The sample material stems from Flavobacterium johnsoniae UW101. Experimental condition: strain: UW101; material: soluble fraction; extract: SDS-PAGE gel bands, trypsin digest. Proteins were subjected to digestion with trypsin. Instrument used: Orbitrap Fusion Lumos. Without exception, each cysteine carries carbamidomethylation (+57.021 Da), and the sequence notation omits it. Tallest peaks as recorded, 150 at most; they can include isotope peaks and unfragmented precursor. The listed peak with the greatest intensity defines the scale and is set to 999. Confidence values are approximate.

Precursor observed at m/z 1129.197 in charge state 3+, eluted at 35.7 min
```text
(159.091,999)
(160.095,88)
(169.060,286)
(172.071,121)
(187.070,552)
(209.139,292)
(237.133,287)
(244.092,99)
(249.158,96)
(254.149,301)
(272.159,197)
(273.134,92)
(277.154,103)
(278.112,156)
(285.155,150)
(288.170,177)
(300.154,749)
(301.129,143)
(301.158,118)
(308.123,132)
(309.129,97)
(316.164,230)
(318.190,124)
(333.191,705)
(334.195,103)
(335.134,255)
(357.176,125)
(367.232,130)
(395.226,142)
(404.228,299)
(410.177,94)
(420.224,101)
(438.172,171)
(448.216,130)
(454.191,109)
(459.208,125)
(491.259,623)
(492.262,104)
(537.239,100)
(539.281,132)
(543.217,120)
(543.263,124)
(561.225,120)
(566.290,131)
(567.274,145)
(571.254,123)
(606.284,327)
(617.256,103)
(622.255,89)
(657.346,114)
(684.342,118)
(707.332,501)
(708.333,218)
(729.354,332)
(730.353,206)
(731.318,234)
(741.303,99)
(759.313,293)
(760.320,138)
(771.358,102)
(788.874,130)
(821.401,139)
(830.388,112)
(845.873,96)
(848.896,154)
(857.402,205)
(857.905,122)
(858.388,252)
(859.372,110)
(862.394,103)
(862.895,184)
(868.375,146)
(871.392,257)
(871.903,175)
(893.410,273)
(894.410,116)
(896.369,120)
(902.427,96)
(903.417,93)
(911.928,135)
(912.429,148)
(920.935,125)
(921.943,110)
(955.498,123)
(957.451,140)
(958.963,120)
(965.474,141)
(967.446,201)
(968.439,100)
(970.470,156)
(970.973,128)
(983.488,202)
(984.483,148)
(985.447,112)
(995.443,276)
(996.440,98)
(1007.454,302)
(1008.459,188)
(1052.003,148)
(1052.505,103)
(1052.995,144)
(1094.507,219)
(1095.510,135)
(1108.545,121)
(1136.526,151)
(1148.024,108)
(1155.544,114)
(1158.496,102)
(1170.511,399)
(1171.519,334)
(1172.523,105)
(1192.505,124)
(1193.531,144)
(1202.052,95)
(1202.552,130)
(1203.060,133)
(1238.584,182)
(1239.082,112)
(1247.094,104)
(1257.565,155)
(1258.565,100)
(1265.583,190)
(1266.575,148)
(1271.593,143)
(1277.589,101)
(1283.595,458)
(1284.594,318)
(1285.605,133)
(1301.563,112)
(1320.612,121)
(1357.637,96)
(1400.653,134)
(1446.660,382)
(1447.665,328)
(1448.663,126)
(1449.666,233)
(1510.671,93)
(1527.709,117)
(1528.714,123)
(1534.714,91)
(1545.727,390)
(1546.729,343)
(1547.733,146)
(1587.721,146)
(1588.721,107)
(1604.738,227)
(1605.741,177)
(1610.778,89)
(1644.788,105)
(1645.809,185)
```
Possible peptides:
#1 EGIIGNYVHGNEPSHHVVYLYNWTDSAWK 99%
PTMs: none | Molecular formula: C156H217N41O45 | Bonds covered: 17 of 28 | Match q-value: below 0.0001 | Observed mass: 3384.569 Da | Residues whose order the peaks leave open: E1-G2, I4-H9, G10-E12, P13-H15, W28-K29
Fragment annotation: 159.091 is imm(W), 160.095 is imm(W) iso1, 169.060 is b2-18, 172.071 is GN internal, 187.070 is b2, 209.139 is VH-28 internal, 237.133 is VH internal, 244.092 is NE internal, 249.158 is YL-28 internal, 272.159 is a3, 273.134 is NW-28 internal, 277.154 is YL internal, 278.112 is NY internal, 285.155 is IGN internal, 300.154 is b3, 301.129 is NW internal, 301.158 is b3 iso1, 309.129 is HGN internal, 316.164 is y2-17, 333.191 is y2, 334.195 is y2 iso1, 335.134 is GNY internal, 395.226 is b4-18, 404.228 is y3, 438.172 is HGNE internal, 448.216 is IGNY internal, 459.208 is PSHH internal, 491.259 is y4, 492.262 is y4 iso1, 539.281 is VYLY internal, 566.290 is b6-18, 567.274 is b6-17, 606.284 is y5, 657.346 is PSHHVV internal, 707.332 is y6, 708.333 is y6 iso1, 729.354 is b7-18, 730.353 is b7-18 iso1, 862.394 is b16-18(2+), 862.895 is b16-17(2+), 893.410 is y7, 894.410 is y7 iso1, 911.928 is b17-18(2+), 912.429 is b17-18(2+) iso1, 920.935 is b17(2+), 955.498 is a9, 965.474 is b9-18, 970.470 is b18(2+), 970.973 is b18(2+) iso1, 983.488 is b9, 984.483 is b9 iso1, 1007.454 is y8, 1008.459 is y8 iso1, 1052.003 is b19(2+), 1052.505 is b19(2+) iso1, 1108.545 is b20(2+), 1170.511 is y9, 1171.519 is y9 iso1, 1172.523 is y9 iso2, 1193.531 is y20-17(2+), 1202.052 is y20(2+), 1202.552 is y20(2+) iso1, 1203.060 is y20(2+) iso2, 1238.584 is b22-17(2+), 1239.082 is b22-17(2+) iso1, 1247.094 is b22(2+), 1265.583 is b12-18, 1283.595 is b12, 1284.594 is b12 iso1, 1285.605 is b12 iso2, 1446.660 is y11, 1447.665 is y11 iso1, 1448.663 is y11 iso2, 1449.666 is b14-18, 1527.709 is y12-18, 1528.714 is y12-17, 1534.714 is y26-18(2+), 1545.727 is y12, 1546.729 is y12 iso1, 1547.733 is y12 iso2, 1587.721 is b15-17, 1588.721 is b15-17 iso1, 1604.738 is b15, 1605.741 is b15 iso1, 1644.788 is y13